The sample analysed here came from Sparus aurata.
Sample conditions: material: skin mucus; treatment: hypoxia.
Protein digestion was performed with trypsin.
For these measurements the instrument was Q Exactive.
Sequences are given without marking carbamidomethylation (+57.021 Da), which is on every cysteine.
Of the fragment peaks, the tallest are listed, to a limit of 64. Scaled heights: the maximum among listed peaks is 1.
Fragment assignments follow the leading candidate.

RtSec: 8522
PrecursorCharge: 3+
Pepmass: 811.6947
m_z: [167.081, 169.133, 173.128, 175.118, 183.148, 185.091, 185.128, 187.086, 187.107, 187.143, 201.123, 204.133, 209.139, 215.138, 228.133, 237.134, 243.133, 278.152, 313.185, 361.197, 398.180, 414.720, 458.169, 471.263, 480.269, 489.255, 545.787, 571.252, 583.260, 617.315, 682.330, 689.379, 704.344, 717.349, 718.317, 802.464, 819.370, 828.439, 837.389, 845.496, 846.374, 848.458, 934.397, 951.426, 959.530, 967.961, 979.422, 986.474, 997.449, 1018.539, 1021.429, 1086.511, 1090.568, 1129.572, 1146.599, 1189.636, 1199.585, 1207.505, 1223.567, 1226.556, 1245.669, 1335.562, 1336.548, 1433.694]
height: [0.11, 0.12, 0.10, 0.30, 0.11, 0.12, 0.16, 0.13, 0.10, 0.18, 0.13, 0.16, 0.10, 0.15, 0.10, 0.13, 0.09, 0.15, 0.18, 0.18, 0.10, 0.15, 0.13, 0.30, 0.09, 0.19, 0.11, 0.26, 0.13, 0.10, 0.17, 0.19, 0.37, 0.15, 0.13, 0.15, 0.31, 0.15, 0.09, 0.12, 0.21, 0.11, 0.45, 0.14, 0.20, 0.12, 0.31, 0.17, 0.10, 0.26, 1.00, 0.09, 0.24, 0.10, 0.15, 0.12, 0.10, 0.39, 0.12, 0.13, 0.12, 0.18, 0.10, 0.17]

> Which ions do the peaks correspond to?
y1 175.118
y2 361.197
y3 489.255
y4 617.315
y5 704.344
y6 819.370
y7 934.397
y8 1021.429
y9 1207.505
y11 1335.562
b3 398.180
b5 583.260
b6 682.330
b8 997.449
b11 1226.556

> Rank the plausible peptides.
NPWGQVEWTGAWSDDSQQWR, 99%
Probably mixed in: CPEALFQPSFLGMESCGIHETTYNSIMK, 4+, precursor 812.62. Ions: y2 278.152, b4 458.169, b5 571.252, b6 718.317, b7 846.374, y9 1086.511, y10 1223.567